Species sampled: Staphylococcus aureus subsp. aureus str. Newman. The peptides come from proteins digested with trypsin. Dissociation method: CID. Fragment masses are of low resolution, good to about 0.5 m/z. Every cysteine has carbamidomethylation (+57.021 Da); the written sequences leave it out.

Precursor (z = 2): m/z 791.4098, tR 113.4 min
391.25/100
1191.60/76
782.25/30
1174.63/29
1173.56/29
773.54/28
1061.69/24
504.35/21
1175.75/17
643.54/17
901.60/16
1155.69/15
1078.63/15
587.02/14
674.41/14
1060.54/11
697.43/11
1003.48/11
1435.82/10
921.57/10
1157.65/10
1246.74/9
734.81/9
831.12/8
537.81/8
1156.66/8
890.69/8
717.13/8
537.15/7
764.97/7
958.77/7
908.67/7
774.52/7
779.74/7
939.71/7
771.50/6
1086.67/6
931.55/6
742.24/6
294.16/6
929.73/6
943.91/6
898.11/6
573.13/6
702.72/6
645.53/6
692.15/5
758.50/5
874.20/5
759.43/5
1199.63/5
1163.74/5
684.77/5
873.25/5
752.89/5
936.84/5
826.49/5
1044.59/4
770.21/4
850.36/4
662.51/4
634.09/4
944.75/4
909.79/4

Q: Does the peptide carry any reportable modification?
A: Modifications to report: none.

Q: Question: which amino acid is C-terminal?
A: K, that is, lysine.

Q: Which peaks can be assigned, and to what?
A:
- y2, 294.16
- y3, 391.25
- y4, 504.35
- y6, 674.41
- y12^2+, 697.43
- y7-NH3, 771.50
- prec-H2O^2+, 782.25
- y8, 901.60
- y9-NH3, 1044.59
- b10-H2O, 1060.54
- y9, 1061.69
- b10, 1078.63
- y10-H2O, 1157.65
- a11, 1163.74
- b11-H2O, 1173.56
- b11-NH3, 1174.63
- b11, 1191.60
- y11, 1246.74
- b13, 1435.82

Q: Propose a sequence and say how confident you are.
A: STFANCINGLIPFK
Chance of being right: 99%

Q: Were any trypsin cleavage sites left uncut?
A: The peptide contains none.

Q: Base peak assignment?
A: Ion y3 is the peak at m/z 391.25: the last 3 residues (PFK), charge 1+.

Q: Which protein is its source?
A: Putative ABC transporter ATP-binding protein SAV2684 (SAV2684, Q99QV7), residues 47 to 60.